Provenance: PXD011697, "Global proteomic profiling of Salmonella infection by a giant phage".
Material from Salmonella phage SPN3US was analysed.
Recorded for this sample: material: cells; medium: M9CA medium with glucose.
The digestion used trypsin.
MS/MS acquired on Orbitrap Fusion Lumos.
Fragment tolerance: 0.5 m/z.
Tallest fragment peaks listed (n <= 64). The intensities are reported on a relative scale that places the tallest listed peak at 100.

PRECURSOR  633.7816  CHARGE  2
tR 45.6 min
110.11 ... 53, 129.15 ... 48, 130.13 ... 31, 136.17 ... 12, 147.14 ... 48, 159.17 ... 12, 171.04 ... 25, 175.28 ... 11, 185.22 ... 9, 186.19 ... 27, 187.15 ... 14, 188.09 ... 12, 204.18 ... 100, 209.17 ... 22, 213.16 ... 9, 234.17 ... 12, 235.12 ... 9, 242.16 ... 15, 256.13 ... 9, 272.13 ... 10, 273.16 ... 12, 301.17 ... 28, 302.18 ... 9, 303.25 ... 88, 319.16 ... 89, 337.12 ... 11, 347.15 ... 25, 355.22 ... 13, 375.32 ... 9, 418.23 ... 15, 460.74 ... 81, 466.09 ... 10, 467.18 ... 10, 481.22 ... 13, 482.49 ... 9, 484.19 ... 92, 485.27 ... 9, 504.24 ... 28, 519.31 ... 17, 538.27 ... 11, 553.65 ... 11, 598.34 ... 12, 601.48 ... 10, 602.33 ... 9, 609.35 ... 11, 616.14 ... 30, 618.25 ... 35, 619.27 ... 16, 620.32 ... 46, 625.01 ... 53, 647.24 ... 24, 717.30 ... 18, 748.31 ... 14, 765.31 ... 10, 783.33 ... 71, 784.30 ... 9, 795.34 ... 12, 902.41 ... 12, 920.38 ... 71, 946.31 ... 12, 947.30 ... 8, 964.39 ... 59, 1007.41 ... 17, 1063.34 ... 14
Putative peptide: C(cam)WHYTTDVGK, 99%
Theoretical neutral mass: 1265.5499 Da
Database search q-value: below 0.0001
Measured neutral mass: 1265.549 Da
Residues whose order the peaks leave open: C1-W2
Annotation: 204.18 (y(2)); 484.19 (b(3)); 319.16 (a(2)); 303.25 (y(3)); 460.74 (y(8)^2+); 920.38 (y(8)); 783.33 (y(7)); 964.39 (b(7)); 110.11 (immonium H); 625.01 (parent-H2O^2+); 129.15 (y(1)-H2O); 147.14 (y(1)); 620.32 (y(6)); 186.19 (y(2)-H2O); 347.15 (b(2)); 647.24 (b(4)); 519.31 (y(5)); 418.23 (y(4)); 748.31 (b(5)); 1063.34 (b(8)); 946.31 (b(7)-H2O); 136.17 (immonium Y); 902.41 (y(8)-H2O); 159.17 (immonium W); 466.09 (b(3)-H2O); 485.27 (b(3) iso1); 784.30 (y(7) iso1); 947.30 (b(7)-H2O iso1)